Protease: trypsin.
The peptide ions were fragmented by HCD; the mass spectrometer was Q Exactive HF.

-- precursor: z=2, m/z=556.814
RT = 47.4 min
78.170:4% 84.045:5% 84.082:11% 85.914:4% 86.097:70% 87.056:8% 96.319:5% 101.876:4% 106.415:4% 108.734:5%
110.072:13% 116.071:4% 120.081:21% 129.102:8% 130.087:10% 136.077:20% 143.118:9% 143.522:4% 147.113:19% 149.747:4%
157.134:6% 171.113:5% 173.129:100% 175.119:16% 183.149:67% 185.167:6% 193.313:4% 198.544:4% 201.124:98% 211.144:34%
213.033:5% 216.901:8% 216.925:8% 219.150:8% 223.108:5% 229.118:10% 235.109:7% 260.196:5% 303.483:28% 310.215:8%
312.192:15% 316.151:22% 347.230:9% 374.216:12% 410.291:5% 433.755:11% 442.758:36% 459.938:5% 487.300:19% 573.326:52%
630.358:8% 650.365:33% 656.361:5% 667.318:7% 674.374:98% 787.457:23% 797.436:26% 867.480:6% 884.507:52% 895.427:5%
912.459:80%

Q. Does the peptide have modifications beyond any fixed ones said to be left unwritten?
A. No reportable modification.

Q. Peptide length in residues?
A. Length: 10 residues.

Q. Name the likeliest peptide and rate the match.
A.
1. DIPITPESLK	firm

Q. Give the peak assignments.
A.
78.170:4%[?] 84.045:5%[immonium E-H2O] 84.082:11%[immonium K-NH3] 85.914:4%[?] 86.097:70%[immonium L/I] 87.056:8%[?] 96.319:5%[?] 101.876:4%[?] 106.415:4%[?] 108.734:5%[?]
110.072:13%[?] 116.071:4%[?] 120.081:21%[?] 129.102:8%[y1-H2O] 130.087:10%[y1-NH3] 136.077:20%[?] 143.118:9%[?] 143.522:4%[?] 147.113:19%[y1] 149.747:4%[?]
157.134:6%[?] 171.113:5%[?] 173.129:100%[?] 175.119:16%[?] 183.149:67%[internal-IP-CO] 185.167:6%[?] 193.313:4%[?] 198.544:4%[?] 201.124:98%[a2] 211.144:34%[internal-IP]
213.033:5%[?] 216.901:8%[?] 216.925:8%[?] 219.150:8%[?] 223.108:5%[?] 229.118:10%[b2] 235.109:7%[?] 260.196:5%[y2] 303.483:28%[?] 310.215:8%[?]
312.192:15%[internal-PIT] 316.151:22%[?] 347.230:9%[y3] 374.216:12%[?] 410.291:5%[?] 433.755:11%[y8-H2O++] 442.758:36%[y8++] 459.938:5%[?] 487.300:19%[?] 573.326:52%[y5]
630.358:8%[?] 650.365:33%[?] 656.361:5%[y6-H2O] 667.318:7%[?] 674.374:98%[y6] 787.457:23%[y7] 797.436:26%[?] 867.480:6%[y8-NH3] 884.507:52%[y8] 895.427:5%[?]
912.459:80%[?]